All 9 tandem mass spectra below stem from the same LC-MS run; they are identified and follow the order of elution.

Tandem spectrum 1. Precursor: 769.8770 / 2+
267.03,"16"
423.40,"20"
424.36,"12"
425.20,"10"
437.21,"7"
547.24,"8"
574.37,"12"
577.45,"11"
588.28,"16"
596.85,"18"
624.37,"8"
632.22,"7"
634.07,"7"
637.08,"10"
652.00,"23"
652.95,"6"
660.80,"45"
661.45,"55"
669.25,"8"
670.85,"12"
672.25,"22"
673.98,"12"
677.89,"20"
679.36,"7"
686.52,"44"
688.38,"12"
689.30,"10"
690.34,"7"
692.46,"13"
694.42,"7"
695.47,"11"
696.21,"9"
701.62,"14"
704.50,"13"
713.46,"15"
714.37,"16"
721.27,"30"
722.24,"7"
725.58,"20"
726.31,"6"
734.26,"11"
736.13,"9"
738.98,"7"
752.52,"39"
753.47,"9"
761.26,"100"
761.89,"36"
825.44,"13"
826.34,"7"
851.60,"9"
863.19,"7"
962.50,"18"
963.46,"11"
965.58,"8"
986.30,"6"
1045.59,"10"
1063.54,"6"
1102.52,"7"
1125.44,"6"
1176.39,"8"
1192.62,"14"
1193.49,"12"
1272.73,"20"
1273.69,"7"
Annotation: 577.45 = y_5 | 714.37 = y_6 +H | 851.60 = y_7 +H | 965.58 = y_8 +N | 1102.52 = y_9 +H | 1272.73 = y_11 +GL | 637.08 = y_11^2+ | 701.62 = y_12^2+ +E | 267.03 = b_2 +HE | 437.21 = b_4 +GL | 574.37 = b_5 +H | 688.38 = b_6 +N | 825.44 = b_7 +H | 962.50 = b_8 +H | 1063.54 = b_9 +T | 1192.62 = b_10 +E | 596.85 = b_10^2+ | 660.80 = b_11^2+ +K | 704.50 = b_12^2+ +S | 1045.59 = b_9-H2O | 761.26 = precursor-H2O^2+ | 826.34 = b_7 isotope | 963.46 = b_8 isotope | 1193.49 = b_10 isotope | 1273.69 = y_11 isotope
Ranking: {"HEGLHNHHTEKSL": "confident, 99%"}
Elemental formula: C65H99N23O21
Cleavages seen: 11 of 12

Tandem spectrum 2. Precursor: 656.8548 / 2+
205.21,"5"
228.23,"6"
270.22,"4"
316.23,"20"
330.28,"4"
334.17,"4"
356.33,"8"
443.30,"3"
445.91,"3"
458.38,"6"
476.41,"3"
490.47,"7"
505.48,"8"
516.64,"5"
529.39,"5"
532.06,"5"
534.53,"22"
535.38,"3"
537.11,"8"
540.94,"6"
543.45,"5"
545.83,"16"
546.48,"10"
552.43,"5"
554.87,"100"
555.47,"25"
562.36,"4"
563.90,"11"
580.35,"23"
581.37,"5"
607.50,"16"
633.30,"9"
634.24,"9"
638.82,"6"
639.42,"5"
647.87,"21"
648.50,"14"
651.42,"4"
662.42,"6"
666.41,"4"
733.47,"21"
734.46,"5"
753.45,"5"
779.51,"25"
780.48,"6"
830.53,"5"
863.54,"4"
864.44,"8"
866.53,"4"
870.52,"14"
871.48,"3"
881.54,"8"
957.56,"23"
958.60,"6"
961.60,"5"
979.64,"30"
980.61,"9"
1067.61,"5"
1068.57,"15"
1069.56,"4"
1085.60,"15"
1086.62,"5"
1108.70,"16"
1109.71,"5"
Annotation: 205.21 = y_1 +W | 334.17 = y_2 +E | 662.42 = y_5 +KSL | 733.47 = y_6 +A | 870.52 = y_7 +H | 957.56 = y_8 +S | 1085.60 = y_9 +Q | 543.45 = y_9^2+ | 607.50 = y_10^2+ +K | 228.23 = b_2 +VK | 356.33 = b_3 +Q | 443.30 = b_4 +S | 580.35 = b_5 +H | 651.42 = b_6 +A | 779.51 = b_7 +K | 866.53 = b_8 +S | 979.64 = b_9 +L | 1108.70 = b_10 +E | 554.87 = b_10^2+ | 316.23 = y_2-H2O | 1067.61 = y_9-H2O | 1068.57 = y_9-NH3 | 562.36 = b_5-H2O | 961.60 = b_9-H2O | 552.43 = a_5 | 647.87 = precursor-H2O^2+ | 581.37 = b_5 isotope | 734.46 = y_6 isotope | 780.48 = b_7 isotope | 871.48 = y_7 isotope | 958.60 = y_8 isotope | 980.61 = b_9 isotope | 1069.56 = y_9-NH3 isotope | 1086.62 = y_9 isotope | 1109.71 = b_10 isotope
Ranking: {"VKQSHAKSLEW": "confident, 99%"}
Elemental formula: C59H93N17O17
Cleavages seen: 10 of 10

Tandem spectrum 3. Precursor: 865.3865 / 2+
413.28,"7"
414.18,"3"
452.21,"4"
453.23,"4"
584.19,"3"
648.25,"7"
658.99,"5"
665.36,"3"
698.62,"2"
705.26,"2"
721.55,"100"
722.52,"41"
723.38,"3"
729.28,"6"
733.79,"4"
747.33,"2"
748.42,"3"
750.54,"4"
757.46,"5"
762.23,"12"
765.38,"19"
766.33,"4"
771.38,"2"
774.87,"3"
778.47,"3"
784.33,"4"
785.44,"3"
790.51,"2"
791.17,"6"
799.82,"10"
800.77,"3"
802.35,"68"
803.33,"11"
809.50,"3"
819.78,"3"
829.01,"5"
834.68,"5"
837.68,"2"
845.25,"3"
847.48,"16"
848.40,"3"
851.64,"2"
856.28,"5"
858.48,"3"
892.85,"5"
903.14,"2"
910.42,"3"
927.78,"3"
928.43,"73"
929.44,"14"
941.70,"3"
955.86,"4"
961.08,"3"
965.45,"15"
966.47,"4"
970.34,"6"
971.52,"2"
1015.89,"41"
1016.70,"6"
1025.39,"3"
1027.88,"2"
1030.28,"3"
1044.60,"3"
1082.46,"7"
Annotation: 648.25 = y_6 | 705.26 = y_7 +G | 802.35 = y_8 +P | 965.45 = y_9 +Y | 765.38 = b_7 | 928.43 = b_8 +Y | 1025.39 = b_9 +P | 1082.46 = b_10 +G | 799.82 = b_15^2+ | 784.33 = y_8-H2O | 747.33 = b_7-H2O | 748.42 = b_7-NH3 | 910.42 = b_8-H2O | 766.33 = b_7 isotope | 803.33 = y_8 isotope | 929.44 = b_8 isotope | 966.47 = y_9 isotope
Ranking: {"HPPGQTFYPGPGC[Carbamidomethyl]DSL": "probable, 90%"}
Elemental formula: C77H108N20O24S
Cleavages seen: 5 of 15
From protein: IgGFc-binding protein (FCGBP, Q9Y6R7)
Taxon: Homo sapiens

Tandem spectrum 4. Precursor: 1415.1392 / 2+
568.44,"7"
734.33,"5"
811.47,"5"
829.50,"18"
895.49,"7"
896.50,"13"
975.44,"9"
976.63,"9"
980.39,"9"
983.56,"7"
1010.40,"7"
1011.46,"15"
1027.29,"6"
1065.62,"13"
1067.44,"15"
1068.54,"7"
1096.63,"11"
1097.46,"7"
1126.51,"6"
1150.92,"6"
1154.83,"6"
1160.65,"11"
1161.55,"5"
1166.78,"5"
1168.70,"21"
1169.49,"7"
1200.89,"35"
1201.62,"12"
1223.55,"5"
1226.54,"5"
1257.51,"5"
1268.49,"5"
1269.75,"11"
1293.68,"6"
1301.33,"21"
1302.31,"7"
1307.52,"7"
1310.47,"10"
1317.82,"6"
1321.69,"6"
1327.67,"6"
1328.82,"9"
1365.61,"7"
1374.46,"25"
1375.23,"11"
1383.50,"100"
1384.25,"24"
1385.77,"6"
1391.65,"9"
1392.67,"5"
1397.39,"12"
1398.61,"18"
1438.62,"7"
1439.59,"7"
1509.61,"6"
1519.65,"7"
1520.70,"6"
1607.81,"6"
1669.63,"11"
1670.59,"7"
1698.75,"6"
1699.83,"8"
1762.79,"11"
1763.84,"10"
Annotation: 980.39 = y_10 | 1067.44 = y_11 +S | 1223.55 = y_13 +GV | 1310.47 = y_14 +S | 1438.62 = y_16 +GA | 1509.61 = y_17 +A | 1669.63 = y_18 +C[Carbamidomethyl] | 1293.68 = y_26^2+ | 829.50 = b_7 | 1160.65 = b_10 +AM[Oxidation]I | 1391.65 = b_12 +C[Carbamidomethyl]A | 1519.65 = b_14 +GA | 1762.79 = b_17 +SGV | 1200.89 = b_23^2+ | 1301.33 = b_26^2+ +SGG | 568.44 = b_5-H2O | 811.47 = b_7-H2O | 1068.54 = y_11 isotope | 1161.55 = b_10 isotope | 1392.67 = b_12 isotope | 1439.59 = y_16 isotope | 1520.70 = b_14 isotope | 1670.59 = y_18 isotope | 1763.84 = b_17 isotope
Ranking: {"WGTKIKDAM[Oxidation]IC[Carbamidomethyl]AGASGVSSC[Carbamidomethyl]MGDSGGPL": "probable, 90%"}
Elemental formula: C116H189N33O41S4
Cleavages seen: 11 of 27
From protein: Chymotrypsinogen A (P00766)
Taxon: Bos taurus

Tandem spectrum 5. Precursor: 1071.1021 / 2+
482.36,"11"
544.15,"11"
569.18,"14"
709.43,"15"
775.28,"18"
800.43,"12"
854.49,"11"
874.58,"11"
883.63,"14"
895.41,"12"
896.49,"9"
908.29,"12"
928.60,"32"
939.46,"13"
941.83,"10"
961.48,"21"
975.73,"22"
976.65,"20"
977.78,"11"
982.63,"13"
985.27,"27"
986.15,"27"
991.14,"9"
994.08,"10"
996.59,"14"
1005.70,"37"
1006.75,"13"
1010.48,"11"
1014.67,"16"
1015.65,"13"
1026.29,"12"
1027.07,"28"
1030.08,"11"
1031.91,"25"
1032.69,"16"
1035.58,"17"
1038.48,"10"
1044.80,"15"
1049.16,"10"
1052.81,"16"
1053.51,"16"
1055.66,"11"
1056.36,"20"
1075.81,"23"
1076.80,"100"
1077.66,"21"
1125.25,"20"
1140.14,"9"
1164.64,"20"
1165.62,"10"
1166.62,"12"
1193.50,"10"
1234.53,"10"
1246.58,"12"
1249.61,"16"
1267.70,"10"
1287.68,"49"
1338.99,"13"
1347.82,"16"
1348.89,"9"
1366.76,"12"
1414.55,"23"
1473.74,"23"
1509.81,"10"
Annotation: 775.28 = y_8 | 874.58 = y_9 +V | 961.48 = y_10 +S | 1287.68 = y_13 +GRI | 1473.74 = y_15 +AD | 928.60 = y_19^2+ | 985.27 = y_20^2+ +L | 482.36 = b_5 | 569.18 = b_6 +S | 854.49 = b_9 +VAD | 1267.70 = b_13 | 1366.76 = b_14 +V | 1005.70 = b_21^2+ | 1249.61 = b_13-H2O
Ranking: {"TALPVSVADGRISVTQGASKAL": "probable, 90%"}
Elemental formula: C92H161N27O31
Cleavages seen: 10 of 21
From protein: IgGFc-binding protein (FCGBP, Q9Y6R7)
Taxon: Homo sapiens

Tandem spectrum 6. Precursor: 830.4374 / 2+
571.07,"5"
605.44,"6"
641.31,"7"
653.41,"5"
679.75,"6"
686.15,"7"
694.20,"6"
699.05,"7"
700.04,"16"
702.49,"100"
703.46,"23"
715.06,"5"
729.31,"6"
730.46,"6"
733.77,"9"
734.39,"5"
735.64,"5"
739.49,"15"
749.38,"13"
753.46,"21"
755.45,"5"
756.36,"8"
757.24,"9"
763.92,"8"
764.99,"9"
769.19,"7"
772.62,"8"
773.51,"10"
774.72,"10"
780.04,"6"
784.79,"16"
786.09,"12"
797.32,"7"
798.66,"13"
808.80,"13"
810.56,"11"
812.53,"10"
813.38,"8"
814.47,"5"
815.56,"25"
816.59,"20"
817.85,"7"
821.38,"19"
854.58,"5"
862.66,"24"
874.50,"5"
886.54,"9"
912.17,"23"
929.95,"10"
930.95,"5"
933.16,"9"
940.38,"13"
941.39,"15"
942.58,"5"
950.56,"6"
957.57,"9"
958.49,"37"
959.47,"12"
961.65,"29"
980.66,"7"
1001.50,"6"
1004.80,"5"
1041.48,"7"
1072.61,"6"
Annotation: 605.44 = y_5 | 702.49 = y_6 +P | 815.56 = y_7 +L | 886.54 = y_8 +A | 957.57 = y_9 +A | 958.49 = b_10 | 756.36 = b_8-H2O | 940.38 = b_10-H2O | 821.38 = precursor-H2O^2+ | 959.47 = b_10 isotope
Ranking: {"VGSC[Carbamidomethyl]GQNAALPAFRVL": "probable, 90%"}
Elemental formula: C72H118N22O21S
Cleavages seen: 5 of 15
From protein: IgGFc-binding protein (FCGBP, Q9Y6R7)
Taxon: Homo sapiens

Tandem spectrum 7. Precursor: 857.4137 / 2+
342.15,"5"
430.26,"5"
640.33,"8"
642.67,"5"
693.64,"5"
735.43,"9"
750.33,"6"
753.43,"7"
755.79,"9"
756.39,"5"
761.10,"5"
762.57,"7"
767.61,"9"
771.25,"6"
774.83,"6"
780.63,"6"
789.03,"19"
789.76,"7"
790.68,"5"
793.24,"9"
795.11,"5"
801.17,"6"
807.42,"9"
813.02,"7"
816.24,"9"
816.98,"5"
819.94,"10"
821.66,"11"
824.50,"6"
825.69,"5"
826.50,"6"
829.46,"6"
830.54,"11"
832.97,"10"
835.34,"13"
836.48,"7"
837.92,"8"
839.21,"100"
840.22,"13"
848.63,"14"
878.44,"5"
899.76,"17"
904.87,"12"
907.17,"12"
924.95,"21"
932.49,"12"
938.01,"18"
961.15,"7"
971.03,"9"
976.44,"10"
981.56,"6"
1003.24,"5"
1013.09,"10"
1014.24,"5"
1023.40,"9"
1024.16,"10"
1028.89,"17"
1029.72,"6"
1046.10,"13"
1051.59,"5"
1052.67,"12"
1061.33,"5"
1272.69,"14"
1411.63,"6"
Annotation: 640.33 = y_5 | 753.43 = y_6 +L | 981.56 = y_8 +ID | 1411.63 = b_13 | 829.46 = b_8-NH3 | 735.43 = y_6-H2O or y_13^2+ | 848.63 = precursor-H2O^2+
Ranking: {"LMGMGNEIDLHTVHF": "probable, 90%"}
Elemental formula: C75H116N20O22S2
Cleavages seen: 4 of 14
From protein: Ceruloplasmin (CP, P00450)
Taxon: Homo sapiens

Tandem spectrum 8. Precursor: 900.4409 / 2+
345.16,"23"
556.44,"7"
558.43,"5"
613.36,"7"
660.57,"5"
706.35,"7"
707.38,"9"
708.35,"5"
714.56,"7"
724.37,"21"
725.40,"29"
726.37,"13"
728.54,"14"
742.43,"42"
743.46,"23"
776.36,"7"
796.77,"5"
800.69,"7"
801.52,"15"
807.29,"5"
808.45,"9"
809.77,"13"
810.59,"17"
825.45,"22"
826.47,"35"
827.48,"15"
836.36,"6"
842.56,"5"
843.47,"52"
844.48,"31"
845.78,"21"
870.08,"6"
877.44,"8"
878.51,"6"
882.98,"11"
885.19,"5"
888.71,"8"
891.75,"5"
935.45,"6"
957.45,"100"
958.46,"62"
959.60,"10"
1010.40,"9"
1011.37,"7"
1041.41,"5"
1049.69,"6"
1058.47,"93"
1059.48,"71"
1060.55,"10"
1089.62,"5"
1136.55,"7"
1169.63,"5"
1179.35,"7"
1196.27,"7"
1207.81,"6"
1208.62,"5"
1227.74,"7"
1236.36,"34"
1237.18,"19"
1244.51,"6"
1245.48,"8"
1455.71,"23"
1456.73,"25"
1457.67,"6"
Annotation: 345.16 = y_2 +YY | 957.45 = y_8 | 1058.47 = y_9 +T | 1244.51 = y_11 +SV | 556.44 = b_5 | 742.43 = b_7 +SV | 843.47 = b_8 +T | 1455.71 = b_14 | 724.37 = b_7-H2O | 725.40 = b_7-NH3 | 825.45 = b_8-H2O | 826.47 = b_8-NH3 | 714.56 = a_7 | 726.37 = b_7-NH3 isotope | 743.46 = b_7 isotope | 827.48 = b_8-NH3 isotope | 844.48 = b_8 isotope | 958.46 = y_8 isotope | 1059.48 = y_9 isotope | 1456.73 = b_14 isotope
Ranking: {"SLQLNSVTPEDTAVYY": "probable, 90%"}
Elemental formula: C80H122N18O29
Cleavages seen: 4 of 15
From protein: Immunoglobulin heavy variable 6-1 (IGHV6-1, A0A0B4J1U7)
Taxon: Homo sapiens

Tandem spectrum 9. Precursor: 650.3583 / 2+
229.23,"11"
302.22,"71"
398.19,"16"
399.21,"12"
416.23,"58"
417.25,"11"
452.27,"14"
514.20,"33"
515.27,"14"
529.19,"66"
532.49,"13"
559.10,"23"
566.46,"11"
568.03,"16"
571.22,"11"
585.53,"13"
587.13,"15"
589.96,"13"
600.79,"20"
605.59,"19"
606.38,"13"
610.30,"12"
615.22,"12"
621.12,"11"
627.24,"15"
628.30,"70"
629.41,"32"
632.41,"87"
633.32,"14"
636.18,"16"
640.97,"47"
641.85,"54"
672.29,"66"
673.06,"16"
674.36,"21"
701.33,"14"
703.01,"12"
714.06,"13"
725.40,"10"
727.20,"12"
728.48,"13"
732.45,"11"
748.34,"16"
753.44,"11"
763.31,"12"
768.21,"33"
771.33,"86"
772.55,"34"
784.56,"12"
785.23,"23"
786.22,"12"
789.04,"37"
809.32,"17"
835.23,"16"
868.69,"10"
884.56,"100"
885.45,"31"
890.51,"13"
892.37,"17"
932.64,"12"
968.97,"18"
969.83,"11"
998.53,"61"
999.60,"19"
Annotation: 302.22 = y_2 +PW | 416.23 = y_3 +N | 529.19 = y_4 +L | 628.30 = y_5 +V | 559.10 = b_5 | 672.29 = b_6 +I | 771.33 = b_7 +V | 884.56 = b_8 +L | 998.53 = b_9 +N | 398.19 = y_3-H2O | 753.44 = b_7-H2O | 640.97 = precursor-H2O^2+ | 417.25 = y_3 isotope | 629.41 = y_5 isotope | 885.45 = b_8 isotope | 999.60 = b_9 isotope
Ranking: {"LYQGPIVLNPW": "confident, 99%"}
Elemental formula: C64H94N14O15
Cleavages seen: 5 of 10
From protein: Alpha-S2-casein (CSN1S2, P02663)
Taxon: Bos taurus

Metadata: The sample was prepared from Homo sapiens. The protease here was chymotrypsin. Fragmentation type: CID. Fragment tolerance: 0.5 m/z.